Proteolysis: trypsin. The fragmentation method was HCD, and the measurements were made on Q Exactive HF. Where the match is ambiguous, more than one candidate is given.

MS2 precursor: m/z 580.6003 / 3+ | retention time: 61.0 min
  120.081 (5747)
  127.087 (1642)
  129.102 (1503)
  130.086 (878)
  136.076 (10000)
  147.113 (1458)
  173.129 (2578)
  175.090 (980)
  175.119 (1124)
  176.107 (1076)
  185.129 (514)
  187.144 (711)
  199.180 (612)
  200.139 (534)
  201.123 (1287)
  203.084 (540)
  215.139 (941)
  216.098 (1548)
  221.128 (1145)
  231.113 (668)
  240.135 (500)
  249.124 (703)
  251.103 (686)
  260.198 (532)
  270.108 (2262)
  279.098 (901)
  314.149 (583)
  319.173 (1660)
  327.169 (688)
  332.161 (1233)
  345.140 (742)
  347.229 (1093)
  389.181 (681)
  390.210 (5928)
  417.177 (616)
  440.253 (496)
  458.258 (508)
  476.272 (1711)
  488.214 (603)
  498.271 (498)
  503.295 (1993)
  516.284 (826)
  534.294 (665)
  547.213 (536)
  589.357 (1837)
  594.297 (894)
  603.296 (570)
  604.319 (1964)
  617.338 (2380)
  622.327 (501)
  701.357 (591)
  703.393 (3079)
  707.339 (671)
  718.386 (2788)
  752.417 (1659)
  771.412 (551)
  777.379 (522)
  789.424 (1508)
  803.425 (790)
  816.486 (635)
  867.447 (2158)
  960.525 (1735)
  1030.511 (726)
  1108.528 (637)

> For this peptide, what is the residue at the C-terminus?
That is lysine (K).

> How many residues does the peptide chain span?
14 residues long.

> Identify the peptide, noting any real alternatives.
AMSQEYYDYLESLK (prob. 99%)

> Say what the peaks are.
147.113 (y1); 260.198 (y2); 347.229 (y3); 476.272 (y4); 589.357 (y5); 752.417 (y6); 867.447 (y7); 1030.511 (y8); 203.084 (b2); 547.213 (b5); 129.102 (y1-18); 130.086 (y1-17); 458.258 (y4-18); 175.090 (a2); 345.140 (internal-SQE); 136.076 (Y immonium)
Looks chimeric with: FTTLAPGDFATNIASGR [z=3] - 175.119 (y1); 249.124 (b2); 319.173 (y3); 390.210 (y4); 503.295 (y5); 534.294 (b5); 617.338 (y6); 718.386 (y7); 789.424 (y8)